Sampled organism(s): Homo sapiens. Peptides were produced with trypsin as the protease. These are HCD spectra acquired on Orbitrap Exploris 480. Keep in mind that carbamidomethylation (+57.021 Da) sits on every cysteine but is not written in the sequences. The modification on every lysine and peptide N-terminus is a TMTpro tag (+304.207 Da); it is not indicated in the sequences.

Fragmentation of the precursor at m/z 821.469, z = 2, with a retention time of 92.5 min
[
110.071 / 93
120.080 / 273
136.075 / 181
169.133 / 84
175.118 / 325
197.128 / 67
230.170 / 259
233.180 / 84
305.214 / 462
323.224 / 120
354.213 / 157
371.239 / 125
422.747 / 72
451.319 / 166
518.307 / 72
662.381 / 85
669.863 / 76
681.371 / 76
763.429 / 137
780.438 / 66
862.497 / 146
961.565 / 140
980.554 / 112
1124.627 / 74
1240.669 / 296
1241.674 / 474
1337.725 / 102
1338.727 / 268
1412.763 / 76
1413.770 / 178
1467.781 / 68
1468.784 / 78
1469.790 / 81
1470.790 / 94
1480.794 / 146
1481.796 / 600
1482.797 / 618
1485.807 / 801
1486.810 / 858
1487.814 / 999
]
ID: PPYTVVYFPVR - 0.99
Mods: only the fixed ones
Monoisotopic mass: 1640.9251 Da
Intensity explained: 30%
Backbone bonds with an ion: 8 of 10
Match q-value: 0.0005
Protein match: Glutathione S-transferase P (GSTP1, P09211)
Neutral mass: 1640.923 Da
Residues whose order the peaks leave open: P2-Y3, P9-V10
Fragment matches: 120.08 F immonium; 136.08 Y immonium; 175.12 y1; 305.21 whole tag; 354.21 y3-17; 371.24 y3; 518.31 y4; 662.38 b3; 681.37 y5; 763.43 b4; 780.44 y6; 862.50 b5; 961.57 b6; 980.55 y8; 1124.63 b7; 1240.67 y10